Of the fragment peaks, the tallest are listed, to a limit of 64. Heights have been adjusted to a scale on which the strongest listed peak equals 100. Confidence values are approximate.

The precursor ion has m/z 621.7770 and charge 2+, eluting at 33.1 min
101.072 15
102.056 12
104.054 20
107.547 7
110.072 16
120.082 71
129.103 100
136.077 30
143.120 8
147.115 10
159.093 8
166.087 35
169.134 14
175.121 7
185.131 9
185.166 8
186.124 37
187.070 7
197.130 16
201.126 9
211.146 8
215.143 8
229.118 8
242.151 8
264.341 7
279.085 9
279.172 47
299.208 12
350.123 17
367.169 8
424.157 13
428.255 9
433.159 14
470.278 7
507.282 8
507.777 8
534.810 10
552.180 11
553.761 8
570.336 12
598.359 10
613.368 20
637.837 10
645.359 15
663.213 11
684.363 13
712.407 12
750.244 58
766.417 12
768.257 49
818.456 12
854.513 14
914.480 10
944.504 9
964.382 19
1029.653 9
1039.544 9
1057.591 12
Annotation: {"102.056": "Imm-E", "104.054": "Imm-M", "120.082": "Imm-F", "166.087": "y1", "279.085": "b2", "279.172": "y2", "350.123": "b3", "552.180": "b5", "663.213": "b6-H2O", "750.244": "b7-H2O", "768.257": "b7", "964.382": "b9"}
Best hit: M(+15.99)MASDESPVLF 60% or MM(+15.99)ASDESPVLF 40%
Too few site-determining ions to place the modification firmly.
Protein's organism: Acididesulfobacillus acetoxydans
Precursor neutral mass: 1241.539 Da
Another precursor seems to contribute: GKIEAVGGKVEVG, charge 2, m/z 621.86; its peaks: b2 186.124, b3 299.208, b4 428.255, b6 598.359, y7 645.359, b8 712.407, y10 944.504, y11 1057.591

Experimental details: The origin of the sample is Acididesulfobacillus acetoxydans. Sample details: strain: DSM 29876; material: cells; medium: anoxic basal medium with glycerol and yeast extract; time: mid-exponential phase; treatment: sulfate as electron acceptor (20 mM sulfate). Protein digestion was performed with trypsin. Data were collected with HCD fragmentation on Orbitrap Exploris 480.